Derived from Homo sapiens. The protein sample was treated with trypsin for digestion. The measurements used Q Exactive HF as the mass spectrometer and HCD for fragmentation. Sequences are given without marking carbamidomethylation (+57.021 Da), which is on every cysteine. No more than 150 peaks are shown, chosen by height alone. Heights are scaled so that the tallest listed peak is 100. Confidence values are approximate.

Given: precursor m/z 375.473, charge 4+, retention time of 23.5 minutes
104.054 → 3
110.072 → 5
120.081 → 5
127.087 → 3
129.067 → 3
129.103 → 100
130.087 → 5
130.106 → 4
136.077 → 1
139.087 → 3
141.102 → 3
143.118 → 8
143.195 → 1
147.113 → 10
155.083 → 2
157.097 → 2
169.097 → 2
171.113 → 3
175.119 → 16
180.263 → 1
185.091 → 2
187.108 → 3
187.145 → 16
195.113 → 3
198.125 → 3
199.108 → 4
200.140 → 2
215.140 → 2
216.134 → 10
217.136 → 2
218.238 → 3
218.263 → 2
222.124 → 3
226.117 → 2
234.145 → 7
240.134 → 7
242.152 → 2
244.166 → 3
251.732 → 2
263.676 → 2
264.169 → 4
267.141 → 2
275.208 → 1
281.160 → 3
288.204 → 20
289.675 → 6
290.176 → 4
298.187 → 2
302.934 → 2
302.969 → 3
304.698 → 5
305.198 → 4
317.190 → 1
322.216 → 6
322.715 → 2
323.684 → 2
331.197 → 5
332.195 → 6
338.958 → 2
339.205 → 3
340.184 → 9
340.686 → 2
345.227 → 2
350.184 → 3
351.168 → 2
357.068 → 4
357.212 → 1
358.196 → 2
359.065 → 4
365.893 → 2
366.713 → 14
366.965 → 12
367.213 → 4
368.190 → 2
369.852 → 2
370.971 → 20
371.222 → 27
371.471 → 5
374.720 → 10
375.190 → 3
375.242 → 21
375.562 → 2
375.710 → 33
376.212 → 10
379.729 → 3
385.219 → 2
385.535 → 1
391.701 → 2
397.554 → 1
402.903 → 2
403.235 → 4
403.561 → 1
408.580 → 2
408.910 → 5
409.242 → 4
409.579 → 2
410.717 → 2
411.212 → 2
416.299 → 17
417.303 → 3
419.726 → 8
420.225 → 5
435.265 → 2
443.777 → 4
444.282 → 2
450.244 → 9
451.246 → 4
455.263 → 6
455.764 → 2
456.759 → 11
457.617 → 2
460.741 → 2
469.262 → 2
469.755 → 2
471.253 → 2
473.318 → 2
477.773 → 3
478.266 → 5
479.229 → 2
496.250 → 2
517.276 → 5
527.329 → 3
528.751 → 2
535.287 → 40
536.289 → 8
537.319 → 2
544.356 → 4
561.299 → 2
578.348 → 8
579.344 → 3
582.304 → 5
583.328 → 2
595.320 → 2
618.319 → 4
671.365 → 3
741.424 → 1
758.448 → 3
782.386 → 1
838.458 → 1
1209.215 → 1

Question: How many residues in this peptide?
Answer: 12 residues.

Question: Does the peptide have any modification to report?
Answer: No, nothing to report.

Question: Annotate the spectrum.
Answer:
y1 +R 175.119
y2 +L 288.204
y3 +K 416.299
y4 +Q 544.356
y5 2+ +V 322.216
y6 +D 758.448
y6 2+ 379.729
y7 2+ +K 443.777
b6 741.424
b6 2+ 371.222
b8 2+ +DV 478.266
y3-NH3 2+ 200.140
y4-NH3 527.329
y4-NH3 2+ 264.169
y7-NH3 2+ 435.265
b2-H2O 240.134
b3-H2O 368.190
b3-NH3 2+ 185.091
b4-H2O 496.250
b5-H2O 595.320
b7-H2O 2+ 419.726
b8-H2O 2+ 469.262
b8-NH3 2+ 469.755
prec-H2O 4+ 370.971
internal KQQ 385.219
internal QVKD 471.253
y5 2+ 13C 322.715
y3 13C 417.303
b7-H2O 2+ 13C 420.225
y7 2+ 13C 444.282

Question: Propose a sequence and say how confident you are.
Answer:
* EKQQVKDVQKLR, near certain

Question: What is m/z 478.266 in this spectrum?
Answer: The peak at m/z 478.266 belongs to b8 2+, i.e. the first 8 residues (EKQQVKDV), charge 2+.

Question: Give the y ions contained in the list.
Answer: y1, y2, y3, y4, y5, y6 and y7.

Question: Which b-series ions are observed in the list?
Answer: b6 and b8.